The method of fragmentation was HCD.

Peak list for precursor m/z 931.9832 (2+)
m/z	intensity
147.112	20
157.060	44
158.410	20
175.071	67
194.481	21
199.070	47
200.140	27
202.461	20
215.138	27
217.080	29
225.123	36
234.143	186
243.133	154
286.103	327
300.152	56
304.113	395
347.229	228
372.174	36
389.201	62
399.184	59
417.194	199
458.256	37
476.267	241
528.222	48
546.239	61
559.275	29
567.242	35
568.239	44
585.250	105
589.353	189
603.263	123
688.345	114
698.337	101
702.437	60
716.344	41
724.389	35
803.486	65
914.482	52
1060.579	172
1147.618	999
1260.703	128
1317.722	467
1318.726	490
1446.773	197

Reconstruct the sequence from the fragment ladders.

Taking the precursor at m/z 931.9832 with its charge of 2+, we get a neutral mass of 1861.952 Da.

y series, reading in from the C-terminus, initial value water plus a proton (19.018):
y1 147.112: +128.094 = K
y2 234.143: +87.031 = S
y3 347.229: +113.086 = L/I
y4 476.267: +129.038 = E
y5 589.353: +113.086 = L/I
y6 702.437: +113.084 = L/I
y7 803.486: +101.049 = T
y9 1060.579: +257.093 = a gap that could be C(+57.02) + P, or E + Q
y10 1147.618: +87.039 = S
y11 1260.703: +113.085 = L/I
y12 1317.722: +57.019 = G
y13 1446.773: +129.051 = possibly E
From the last y ion up to MH+: 416.19 = unidentified residues

b ladder (N-terminus first), start = proton (1.007):
b2 175.071: +174.064 = possibly S + S
b3 304.113: +129.042 = E
b4 417.194: +113.081 = L/I
b5 546.239: +129.045 = possibly E
b6 603.263: +57.024 = G
b7 716.344: +113.081 = L/I

These steps get as far as [174.064]EL[129.045]GLS[257.093]TLLELSK, leaving the gaps open. L is written for L/I.

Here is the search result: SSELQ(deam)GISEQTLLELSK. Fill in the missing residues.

Gap 174.064 -> SS (174.064)
Gap 129.045 -> Q(deam) (129.043)
Gap 257.093 -> EQ (257.101)
The whole peptide comes to 1861.952 Da, against 1861.952 measured.

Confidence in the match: very strong
Peak labels: [(1147.62, "y10"), (1318.73, "y12 M+1"), (1317.72, "y12"), (304.11, "b3"), (286.10, "b3-H2O"), (476.27, "y4"), (347.23, "y3"), (417.19, "b4"), (1446.77, "y13"), (589.35, "y5"), (234.14, "y2"), (1060.58, "y9"), (243.13, "EL internal"), (1260.70, "y11"), (603.26, "b6"), (688.35, "a7"), (585.25, "b6-H2O"), (698.34, "b7-H2O"), (175.07, "b2"), (803.49, "y7"), (389.20, "a4"), (546.24, "b5"), (702.44, "y6"), (399.18, "b4-H2O"), (300.15, "LQ(deam)G internal"), (199.07, "SE-H2O internal"), (157.06, "b2-H2O"), (716.34, "b7"), (458.26, "y4-H2O"), (225.12, "EL-H2O internal"), (372.17, "ELQ(deam) internal"), (217.08, "SE internal"), (215.14, "TL internal"), (147.11, "y1")]